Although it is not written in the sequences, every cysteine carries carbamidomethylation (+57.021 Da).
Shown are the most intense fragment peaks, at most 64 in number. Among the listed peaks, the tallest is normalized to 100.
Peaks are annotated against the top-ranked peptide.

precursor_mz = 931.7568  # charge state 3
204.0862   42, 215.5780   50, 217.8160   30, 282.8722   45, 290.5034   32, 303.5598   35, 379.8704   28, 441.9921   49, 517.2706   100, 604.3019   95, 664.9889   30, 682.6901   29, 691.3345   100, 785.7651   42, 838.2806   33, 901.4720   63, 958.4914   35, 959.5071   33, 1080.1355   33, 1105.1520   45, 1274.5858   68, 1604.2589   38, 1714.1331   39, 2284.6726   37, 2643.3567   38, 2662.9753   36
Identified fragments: 517.2706 = y5 | 604.3019 = y6 | 691.3345 = y7 | 901.4720 = y9 | 958.4914 = y10 | 1274.5858 = y14
Best candidate: MLCAGVLSGGVDACQGDSGGPLSSPSGTR
Estimated confidence: uncertain
Observed mass: 2792.249 Da

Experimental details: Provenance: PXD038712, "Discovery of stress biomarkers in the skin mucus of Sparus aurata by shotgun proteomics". The sample is from Sparus aurata. Conditions of this sample: material: skin mucus; treatment: hypoxia. The protease here was trypsin. Measurements were performed with Q Exactive as the instrument.